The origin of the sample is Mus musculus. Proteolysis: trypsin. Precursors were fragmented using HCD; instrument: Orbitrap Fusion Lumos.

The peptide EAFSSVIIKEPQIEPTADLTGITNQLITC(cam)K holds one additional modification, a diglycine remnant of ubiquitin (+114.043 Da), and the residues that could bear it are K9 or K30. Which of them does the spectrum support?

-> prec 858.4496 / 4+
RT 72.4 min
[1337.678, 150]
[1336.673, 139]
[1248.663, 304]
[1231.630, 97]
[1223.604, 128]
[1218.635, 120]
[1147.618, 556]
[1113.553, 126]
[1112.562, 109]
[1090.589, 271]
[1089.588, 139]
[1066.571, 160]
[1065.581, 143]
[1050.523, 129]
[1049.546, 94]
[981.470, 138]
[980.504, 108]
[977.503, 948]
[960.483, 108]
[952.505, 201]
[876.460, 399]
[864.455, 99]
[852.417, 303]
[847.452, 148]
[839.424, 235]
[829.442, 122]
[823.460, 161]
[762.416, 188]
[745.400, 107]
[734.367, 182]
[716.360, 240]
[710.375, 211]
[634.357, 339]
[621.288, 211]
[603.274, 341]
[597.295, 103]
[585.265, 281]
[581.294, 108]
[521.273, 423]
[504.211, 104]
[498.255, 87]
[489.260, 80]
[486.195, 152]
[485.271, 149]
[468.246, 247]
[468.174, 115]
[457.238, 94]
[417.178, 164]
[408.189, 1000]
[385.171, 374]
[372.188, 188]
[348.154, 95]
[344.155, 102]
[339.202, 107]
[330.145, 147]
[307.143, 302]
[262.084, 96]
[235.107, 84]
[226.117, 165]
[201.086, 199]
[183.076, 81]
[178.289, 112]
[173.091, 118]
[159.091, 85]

It is K9, and not K30, that fits y3 at 408.189, y8 at 977.503 and y10 at 1147.618. Modification site K9, peptide EAFSSVIIK(gg)EPQIEPTADLTGITNQLITC(cam)K.

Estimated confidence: secure
Identified fragments: 173.091 is a2 | 183.076 is b2-H2O | 201.086 is b2 | 226.117 is internal PQ | 235.107 is internal FS | 262.084 is internal TC(cam) | 307.143 is y2 | 330.145 is b3-H2O | 339.202 is internal PQI | 344.155 is internal TNQ | 348.154 is b3 | 372.188 is internal K(gg)E | 385.171 is internal PTAD | 408.189 is y3 | 417.178 is b4-H2O | 457.238 is internal ITNQ | 468.246 is internal EPQI | 485.271 is internal IK(gg)E | 489.260 is y8²⁺ | 498.255 is internal PTADL | 504.211 is b5-H2O | 521.273 is y4 | 597.295 is internal K(gg)EPQ | 603.274 is b6-H2O | 621.288 is b6 | 634.357 is y5 | 716.360 is b7-H2O | 734.367 is b7 | 762.416 is y6 | 829.442 is b8-H2O | 847.452 is b8 | 864.455 is y16-H2O²⁺ | 876.460 is y7 | 960.483 is y8-NH3 | 977.503 is y8 | 1049.546 is y19-H2O²⁺ | 1089.588 is b9 | 1090.589 is y9 | 1147.618 is y10 | 1218.635 is b10 | 1231.630 is y11-NH3 | 1248.663 is y11